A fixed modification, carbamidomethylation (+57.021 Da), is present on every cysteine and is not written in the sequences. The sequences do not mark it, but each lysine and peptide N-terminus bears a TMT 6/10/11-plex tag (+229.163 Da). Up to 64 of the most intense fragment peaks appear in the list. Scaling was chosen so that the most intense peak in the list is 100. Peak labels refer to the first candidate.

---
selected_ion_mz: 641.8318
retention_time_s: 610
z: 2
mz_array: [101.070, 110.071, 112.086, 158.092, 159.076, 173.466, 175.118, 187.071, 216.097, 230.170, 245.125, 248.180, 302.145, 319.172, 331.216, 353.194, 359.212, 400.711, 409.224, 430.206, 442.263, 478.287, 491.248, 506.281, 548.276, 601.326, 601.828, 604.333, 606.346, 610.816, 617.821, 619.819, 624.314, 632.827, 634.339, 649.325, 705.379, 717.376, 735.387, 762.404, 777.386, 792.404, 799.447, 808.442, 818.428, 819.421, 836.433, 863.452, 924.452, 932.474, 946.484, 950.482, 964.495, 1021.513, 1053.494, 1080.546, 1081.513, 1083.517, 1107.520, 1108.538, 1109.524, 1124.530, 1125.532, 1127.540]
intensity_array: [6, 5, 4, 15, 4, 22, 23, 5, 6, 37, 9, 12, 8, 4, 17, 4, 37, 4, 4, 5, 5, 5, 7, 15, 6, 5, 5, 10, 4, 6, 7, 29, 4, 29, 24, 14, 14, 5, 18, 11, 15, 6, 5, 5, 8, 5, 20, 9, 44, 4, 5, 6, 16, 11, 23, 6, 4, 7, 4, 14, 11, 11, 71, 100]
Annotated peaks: 175.118 = y1 +R | 319.172 = y3 +GS | 548.276 = y5 +TQ | 649.325 = y6 +T | 777.386 = y7 +Q | 924.452 = y8 +F | 359.212 = b1 +E | 506.281 = b2 +F | 634.339 = b3 +Q | 735.387 = b4 +T | 836.433 = b5 +T | 964.495 = b6 +Q | 1021.513 = b7 +G | 1108.538 = b8 +S | 158.092 = y1-NH3 | 245.125 = y2-NH3 | 302.145 = y3-NH3 | 430.206 = y4-NH3 | 717.376 = b4-H2O | 818.428 = b5-H2O | 946.484 = b6-H2O | 331.216 = a1 | 478.287 = a2 | 606.346 = a3 | 808.442 = a5 | 1080.546 = a8 | 632.827 = parent-H2O++ | 101.070 = immonium Q | 112.086 = immonium R-NH3 | 230.170 = tag ion
Matches:
- EFQTTQGSR (0.99)
Formula: C51[13C]4H88N15[15N]O19 | Calculated mass: 1281.6516 Da | Explained intensity: 50% | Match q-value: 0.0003 | Protein match: Gamma-butyrobetaine hydroxylase-like protein (CTHT_0019990, G0S378) | Protein positions: 506-514 | Species: Chaetomium thermophilum | Observed mass: 1281.649 Da

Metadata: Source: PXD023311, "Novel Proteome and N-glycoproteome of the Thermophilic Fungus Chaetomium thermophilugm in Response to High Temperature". The sample was taken from Thermochaetoides thermophila. Sample details: strain: CGMCC 3.17990; material: mycelium; medium: CCM medium; time: 3 days growth; temperature: 30, 50 and 55 °C mixed in one TMT set; fraction: 13. Enzymatic digestion was performed using trypsin. Acquired on Q Exactive Plus with HCD.